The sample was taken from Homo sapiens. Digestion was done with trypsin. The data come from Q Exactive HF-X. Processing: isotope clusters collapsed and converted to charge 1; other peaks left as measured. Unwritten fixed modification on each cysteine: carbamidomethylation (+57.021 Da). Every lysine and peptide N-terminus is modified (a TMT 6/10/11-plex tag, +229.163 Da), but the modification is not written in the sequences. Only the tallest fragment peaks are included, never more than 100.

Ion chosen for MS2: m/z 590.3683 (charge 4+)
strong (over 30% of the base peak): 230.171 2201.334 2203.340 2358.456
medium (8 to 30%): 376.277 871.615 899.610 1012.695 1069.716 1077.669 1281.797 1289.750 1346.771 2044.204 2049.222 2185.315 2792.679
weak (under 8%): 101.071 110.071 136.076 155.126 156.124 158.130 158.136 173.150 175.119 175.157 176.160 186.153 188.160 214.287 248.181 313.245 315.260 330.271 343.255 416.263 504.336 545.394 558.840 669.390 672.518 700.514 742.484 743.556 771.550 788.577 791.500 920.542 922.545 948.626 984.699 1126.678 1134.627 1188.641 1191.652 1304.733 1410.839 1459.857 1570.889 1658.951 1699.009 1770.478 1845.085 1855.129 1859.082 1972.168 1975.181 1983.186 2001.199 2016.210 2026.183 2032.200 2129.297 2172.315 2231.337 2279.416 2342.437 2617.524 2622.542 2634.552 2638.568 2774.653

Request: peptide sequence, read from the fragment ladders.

Taking the precursor at m/z 590.3683 with its charge of 4+, we get a neutral mass of 2357.444 Da.

Here is the y series, read from the C-terminus and starting from water plus a proton (19.018):
y1 376.277: +357.259 = K(+229.16)
y2 504.336: +128.059 = Q
y4 948.626: +444.290 = a gap (could be K(+229.16) + S, in either order)
y5 1077.669: +129.043 = E
y7 1289.750: +212.081 = a gap (could be D + P, in either order)
y8 1346.771: +57.021 = G
y9 1459.857: +113.086 = L/I
y11 1658.951: +199.094 = a gap (could be A + Q, in either order)
y12 2016.210: +357.259 = K(+229.16)
Step from the final y ion to the whole peptide (MH+): 342.24 = L/I with the terminal +229.16

The b series is read from the N-terminus and starts from a proton (1.007):
b1 343.255: +342.248 = L/I with the terminal +229.16
b2 700.514: +357.259 = K(+229.16)
b3 771.550: +71.036 = A
b4 899.610: +128.060 = Q
b5 1012.695: +113.085 = L/I
b6 1069.716: +57.021 = G
b8 1281.797: +212.081 = a gap (could be D + P, in either order)
b9 1410.839: +129.042 = E
b11 1855.129: +444.290 = a gap (could be K(+229.16) + S, in either order)
b12 1983.186: +128.057 = Q
From the end of the b ladder to the whole peptide (MH+, less water): 357.25 = K(+229.16)

These steps get as far as LKAQLG[gap 212.081]E[gap 444.290]QK, leaving the gaps open. L stands for leucine or isoleucine, which have the same mass.

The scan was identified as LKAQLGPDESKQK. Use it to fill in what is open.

PD accounts for the 212.081 gap (calc. 212.080).
SK[+229.1629] accounts for the 444.290 gap (calc. 444.290).
Whole peptide: calculated 2357.445 Da, measured 2357.444.

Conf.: 99%
Interpreted peaks:
101.07,imm(Q)
230.17,cleaved tag
315.26,a1
343.26,b1
376.28,y1
504.34,y2
672.52,a2
700.51,b2
743.56,a3
771.55,b3
871.62,a4
899.61,b4
948.63,y4
984.70,a5
1012.70,b5
1069.72,b6
1077.67,y5
1281.80,b8
1289.75,y7
1346.77,y8
1410.84,b9
1459.86,y9
1570.89,y10-NH3
1658.95,y11
1855.13,b11
1983.19,b12
2016.21,y12
2358.46,parent